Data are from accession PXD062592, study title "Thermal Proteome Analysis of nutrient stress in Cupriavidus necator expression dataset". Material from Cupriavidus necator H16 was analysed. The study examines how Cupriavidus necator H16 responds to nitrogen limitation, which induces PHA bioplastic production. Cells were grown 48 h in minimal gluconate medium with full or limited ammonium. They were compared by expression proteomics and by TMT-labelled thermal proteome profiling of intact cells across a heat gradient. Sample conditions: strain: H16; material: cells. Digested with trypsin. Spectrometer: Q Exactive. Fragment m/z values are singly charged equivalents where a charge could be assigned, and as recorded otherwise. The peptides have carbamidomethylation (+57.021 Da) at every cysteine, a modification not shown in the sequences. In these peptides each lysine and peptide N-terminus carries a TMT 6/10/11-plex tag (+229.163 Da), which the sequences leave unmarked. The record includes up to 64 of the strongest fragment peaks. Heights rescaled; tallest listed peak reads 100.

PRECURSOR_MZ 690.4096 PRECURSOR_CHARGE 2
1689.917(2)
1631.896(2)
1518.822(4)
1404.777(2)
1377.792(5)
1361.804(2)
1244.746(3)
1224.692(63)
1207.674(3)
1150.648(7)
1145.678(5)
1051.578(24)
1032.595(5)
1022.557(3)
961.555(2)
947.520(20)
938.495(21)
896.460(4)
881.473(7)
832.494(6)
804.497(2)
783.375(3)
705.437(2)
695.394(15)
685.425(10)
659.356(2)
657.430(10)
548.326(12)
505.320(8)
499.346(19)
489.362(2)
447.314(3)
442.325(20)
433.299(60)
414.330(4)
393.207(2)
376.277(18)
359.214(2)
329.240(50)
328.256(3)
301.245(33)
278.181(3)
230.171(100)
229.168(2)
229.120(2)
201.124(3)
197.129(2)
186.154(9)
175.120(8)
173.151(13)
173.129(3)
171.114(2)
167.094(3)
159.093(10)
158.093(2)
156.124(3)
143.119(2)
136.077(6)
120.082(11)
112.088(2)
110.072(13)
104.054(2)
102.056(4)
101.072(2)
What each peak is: {"y1 +K": 376.277, "y2 +G": 433.299, "y3 +D": 548.326, "y4 +F": 695.394, "y5 +W": 881.473, "y6 +G": 938.495, "y7 +L": 1051.578, "b1 +V": 329.240, "b2 +L": 442.325, "b3 +G": 499.346, "b4 +W": 685.425, "b5 +F": 832.494, "b6 +D": 947.520, "a1": 301.245, "a2": 414.330, "a4": 657.430, "a5": 804.497, "int. LG-CO": 143.119, "int. LG": 171.114, "immonium F": 120.082, "immonium W": 159.093, "intact tag": 230.171}
Rank 1: VLGWFDGK 99%
Modifications: only the fixed ones; Elemental formula: C61[13C]8H104N12[15N]2O15; Monoisotopic mass: 1378.8015 Da; Explained intensity: 68%; Bonds covered: 7 of 7; From protein: Nitrous-oxide reductase (nosZ, Q59105); Residues: 370-377; Organism: Cupriavidus necator; Neutral mass: 1378.805 Da; Order taken from the database: none